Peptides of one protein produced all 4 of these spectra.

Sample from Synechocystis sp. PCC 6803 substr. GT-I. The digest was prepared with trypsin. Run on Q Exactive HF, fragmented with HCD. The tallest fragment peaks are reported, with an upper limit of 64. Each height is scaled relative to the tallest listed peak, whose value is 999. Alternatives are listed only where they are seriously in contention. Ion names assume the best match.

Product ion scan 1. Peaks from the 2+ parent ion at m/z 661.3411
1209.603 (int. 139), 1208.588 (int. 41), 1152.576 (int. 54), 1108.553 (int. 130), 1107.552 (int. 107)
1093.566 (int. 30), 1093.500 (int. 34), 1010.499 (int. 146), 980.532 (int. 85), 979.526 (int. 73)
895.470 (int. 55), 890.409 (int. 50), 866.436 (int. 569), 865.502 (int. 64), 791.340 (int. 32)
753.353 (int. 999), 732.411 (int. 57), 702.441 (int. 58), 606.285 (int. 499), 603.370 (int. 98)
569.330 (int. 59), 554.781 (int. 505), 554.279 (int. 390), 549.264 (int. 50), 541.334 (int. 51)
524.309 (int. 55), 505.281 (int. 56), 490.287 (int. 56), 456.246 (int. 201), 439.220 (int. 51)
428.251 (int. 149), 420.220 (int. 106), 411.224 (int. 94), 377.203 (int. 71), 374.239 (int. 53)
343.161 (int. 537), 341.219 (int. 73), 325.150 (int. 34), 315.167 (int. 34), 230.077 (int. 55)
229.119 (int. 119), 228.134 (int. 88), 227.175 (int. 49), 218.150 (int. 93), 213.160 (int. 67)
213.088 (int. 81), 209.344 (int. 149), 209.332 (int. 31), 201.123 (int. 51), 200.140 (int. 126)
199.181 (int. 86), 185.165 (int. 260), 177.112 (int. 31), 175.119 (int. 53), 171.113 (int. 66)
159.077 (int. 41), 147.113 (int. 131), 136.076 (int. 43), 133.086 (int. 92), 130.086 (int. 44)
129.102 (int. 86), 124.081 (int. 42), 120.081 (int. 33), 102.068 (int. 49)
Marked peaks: 175.119 = y(1); 420.220 = y(4); 549.264 = y(5); 606.285 = y(6); 753.353 = y(7); 866.436 = y(8); 979.526 = y(9); 1093.566 = y(10); 1208.588 = y(11); 229.119 = b(2); 343.161 = b(3); 456.246 = b(4); 569.330 = b(5); 325.150 = b(3)-H2O; 439.220 = b(4)-NH3; 201.123 = a(2); 315.167 = a(3); 428.251 = a(4); 541.334 = a(5); 159.077 = int SA; 199.181 = int LL-CO; 200.140 = int NL-CO; 227.175 = int LL; 228.134 = int NL; 230.077 = int DN; 341.219 = int NLL; 120.081 = immonium F; 980.532 = y(9)+i
ID: LDNLLFGESASR
ID confidence: very strong, 99%
Not ruled out: none close

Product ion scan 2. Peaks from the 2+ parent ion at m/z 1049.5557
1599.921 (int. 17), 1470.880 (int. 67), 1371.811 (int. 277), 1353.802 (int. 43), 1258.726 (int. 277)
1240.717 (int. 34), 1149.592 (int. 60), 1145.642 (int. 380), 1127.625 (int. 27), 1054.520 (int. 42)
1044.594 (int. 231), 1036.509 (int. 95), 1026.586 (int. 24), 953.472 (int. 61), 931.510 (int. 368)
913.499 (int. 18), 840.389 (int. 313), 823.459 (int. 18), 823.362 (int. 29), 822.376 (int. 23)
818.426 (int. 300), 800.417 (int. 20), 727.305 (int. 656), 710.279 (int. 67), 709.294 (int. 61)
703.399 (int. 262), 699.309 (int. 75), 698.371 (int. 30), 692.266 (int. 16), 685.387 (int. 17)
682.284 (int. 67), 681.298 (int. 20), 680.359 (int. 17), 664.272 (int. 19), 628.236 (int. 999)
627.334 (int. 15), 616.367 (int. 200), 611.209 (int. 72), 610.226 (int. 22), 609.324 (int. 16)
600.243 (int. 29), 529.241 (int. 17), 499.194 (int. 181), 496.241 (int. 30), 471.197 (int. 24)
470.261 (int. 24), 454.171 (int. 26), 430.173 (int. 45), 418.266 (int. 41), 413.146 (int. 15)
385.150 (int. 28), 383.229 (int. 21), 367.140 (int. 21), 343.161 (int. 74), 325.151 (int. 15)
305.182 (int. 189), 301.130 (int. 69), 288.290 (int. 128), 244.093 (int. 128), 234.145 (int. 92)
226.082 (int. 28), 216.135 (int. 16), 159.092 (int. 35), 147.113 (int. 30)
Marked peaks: 147.113 = y(1); 234.145 = y(2); 305.182 = y(3); 418.266 = y(4); 616.367 = y(6); 703.399 = y(7); 818.426 = y(8); 931.510 = y(9); 1044.594 = y(10); 1145.642 = y(11); 1258.726 = y(12); 1371.811 = y(13); 1470.880 = y(14); 1599.921 = y(15); 385.150 = b(3); 499.194 = b(4); 628.236 = b(5); 727.305 = b(6); 840.389 = b(7); 953.472 = b(8); 1054.520 = b(9); 216.135 = y(2)-H2O; 685.387 = y(7)-H2O; 800.417 = y(8)-H2O; 913.499 = y(9)-H2O; 1026.586 = y(10)-H2O; 1127.625 = y(11)-H2O; 1240.717 = y(12)-H2O; 1353.802 = y(13)-H2O; 367.140 = b(3)-H2O; 610.226 = b(5)-H2O; 611.209 = b(5)-NH3; 709.294 = b(6)-H2O; 710.279 = b(6)-NH3; 822.376 = b(7)-H2O; 823.362 = b(7)-NH3; 1036.509 = b(9)-H2O; 1149.592 = b(10)-H2O; 471.197 = a(4); 600.243 = a(5); 699.309 = a(6); 226.082 = int NE-H2O; 244.093 = int NE; 301.130 = int WN; 325.151 = int NEV-H2O; 343.161 = int NEV; 383.229 = int PTIA; 430.173 = int WNE; 470.261 = int PTIAS; 529.241 = int WNEV; 159.092 = immonium W
ID: [Gln->pyro-Glu]-QSWNEVLLTLLDSPTIASK
ID confidence: very strong, 99%
Not ruled out: none close

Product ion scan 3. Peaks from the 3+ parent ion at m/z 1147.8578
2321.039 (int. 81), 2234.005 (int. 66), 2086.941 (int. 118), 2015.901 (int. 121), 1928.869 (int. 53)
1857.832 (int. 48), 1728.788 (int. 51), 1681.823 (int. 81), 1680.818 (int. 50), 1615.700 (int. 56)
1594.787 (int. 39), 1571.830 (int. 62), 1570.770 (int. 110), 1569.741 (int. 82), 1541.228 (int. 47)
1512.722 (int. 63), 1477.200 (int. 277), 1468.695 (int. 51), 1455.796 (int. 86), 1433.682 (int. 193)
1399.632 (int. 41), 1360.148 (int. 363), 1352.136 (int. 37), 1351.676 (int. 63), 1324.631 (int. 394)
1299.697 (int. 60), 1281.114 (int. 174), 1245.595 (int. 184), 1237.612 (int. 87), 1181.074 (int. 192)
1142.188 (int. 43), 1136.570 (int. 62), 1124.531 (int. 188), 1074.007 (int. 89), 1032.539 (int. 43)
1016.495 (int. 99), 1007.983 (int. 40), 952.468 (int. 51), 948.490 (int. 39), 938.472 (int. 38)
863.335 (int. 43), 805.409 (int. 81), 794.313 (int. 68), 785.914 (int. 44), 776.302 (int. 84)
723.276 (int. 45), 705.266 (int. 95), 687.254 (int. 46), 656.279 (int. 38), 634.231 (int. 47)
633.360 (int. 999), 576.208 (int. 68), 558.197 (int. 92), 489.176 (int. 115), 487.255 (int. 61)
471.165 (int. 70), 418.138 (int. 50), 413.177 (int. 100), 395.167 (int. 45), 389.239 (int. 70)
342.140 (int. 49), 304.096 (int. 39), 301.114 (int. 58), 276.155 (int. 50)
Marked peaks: 276.155 = y(2); 389.239 = y(3); 633.360 = y(5); 805.409 = y(7); 1032.539 = y(9); 1299.697 = y(12); 1455.796 = y(13); 785.914 = y(14)(2+); 952.468 = y(17)(2+); 1016.495 = y(18)(2+); 1074.007 = y(19)(2+); 1124.531 = y(20)(2+); 1181.074 = y(21)(2+); 1245.595 = y(22)(2+); 1281.114 = y(23)(2+); 1324.631 = y(24)(2+); 1360.148 = y(25)(2+); 1433.682 = y(26)(2+); 1477.200 = y(27)(2+); 1512.722 = y(28)(2+); 1541.228 = y(29)(2+); 1569.741 = y(30)(2+); 304.096 = b(3); 418.138 = b(5); 489.176 = b(6); 576.208 = b(7); 723.276 = b(8); 794.313 = b(9); 1007.983 = y(18)-NH3(2+); 1468.695 = y(27)-NH3(2+); 471.165 = b(6)-H2O; 558.197 = b(7)-H2O; 705.266 = b(8)-H2O; 776.302 = b(9)-H2O; 863.335 = b(10)-H2O; 1142.188 = p-NH3(3+); 487.255 = int PFLE
ID: DGMGGASFASAELTDQSMDDRPAVQVGDPFLEK
ID confidence: very strong, 99%
Not ruled out: none close
Probable co-eluting peptide: ELADALSNELTSTGNFQVVER, 2+, precursor 1147.07. Ions: 948.490 = y(8); 1136.570 = y(10); 1237.612 = y(11); 1680.818 = y(15)

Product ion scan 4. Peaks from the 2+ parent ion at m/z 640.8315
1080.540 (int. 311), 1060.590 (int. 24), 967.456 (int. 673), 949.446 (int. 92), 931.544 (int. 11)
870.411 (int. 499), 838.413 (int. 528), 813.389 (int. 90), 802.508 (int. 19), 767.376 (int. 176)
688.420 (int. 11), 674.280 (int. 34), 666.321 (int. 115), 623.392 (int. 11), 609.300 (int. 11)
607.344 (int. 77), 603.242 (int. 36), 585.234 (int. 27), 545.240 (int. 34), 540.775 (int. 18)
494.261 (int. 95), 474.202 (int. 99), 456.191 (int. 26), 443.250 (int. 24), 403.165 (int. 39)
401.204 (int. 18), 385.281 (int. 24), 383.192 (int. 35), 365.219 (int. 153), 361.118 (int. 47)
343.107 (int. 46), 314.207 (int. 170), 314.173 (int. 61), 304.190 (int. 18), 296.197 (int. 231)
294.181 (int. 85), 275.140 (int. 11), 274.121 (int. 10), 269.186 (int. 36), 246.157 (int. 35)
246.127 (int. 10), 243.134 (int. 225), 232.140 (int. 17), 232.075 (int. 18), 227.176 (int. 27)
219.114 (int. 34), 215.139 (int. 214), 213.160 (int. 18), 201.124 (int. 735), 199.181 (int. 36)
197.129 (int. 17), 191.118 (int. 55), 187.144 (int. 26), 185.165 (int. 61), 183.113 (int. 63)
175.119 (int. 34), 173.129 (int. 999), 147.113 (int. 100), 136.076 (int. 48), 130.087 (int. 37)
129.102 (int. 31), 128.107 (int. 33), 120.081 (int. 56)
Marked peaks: 147.113 = y(1); 294.181 = y(2); 365.219 = y(3); 494.261 = y(4); 607.344 = y(5); 767.376 = y(6); 838.413 = y(7); 967.456 = y(8); 1080.540 = y(9); 540.775 = y(9)(2+); 201.124 = b(2); 314.207 = b(3); 443.250 = b(4); 129.102 = y(1)-H2O; 130.087 = y(1)-NH3; 949.446 = y(8)-H2O; 183.113 = b(2)-H2O; 296.197 = b(3)-H2O; 173.129 = a(2); 191.118 = int AF-CO; 199.181 = int LI-CO; 215.139 = int IE-CO; 219.114 = int AF; 227.176 = int LI; 232.075 = int AC[Carbamidomethyl]; 243.134 = int IE; 246.127 = int C[Carbamidomethyl]L-CO; 274.121 = int C[Carbamidomethyl]L; 314.173 = int IEA; 343.107 = int EAC[Carbamidomethyl]-H2O; 361.118 = int EAC[Carbamidomethyl]; 403.165 = int C[Carbamidomethyl]LE; 474.202 = int IEAC[Carbamidomethyl]; 120.081 = immonium F
ID: SLIEAC[Carbamidomethyl]LEAFK
ID confidence: very strong, 99%
Not ruled out: none close

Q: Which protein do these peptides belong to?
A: Phosphoribosylformylglycinamidine synthase subunit PurL (purL, P72644).

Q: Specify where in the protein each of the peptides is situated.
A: DGMGGASFASAELTDQSMDDRPAVQVGDPFLEK (213-245), SLIEACLEAFK (246-256), QSWNEVLLTLLDSPTIASK (411-429), LDNLLFGESASR (688-699).

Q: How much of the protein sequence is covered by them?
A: 10% of the protein: 75 of 768 residues.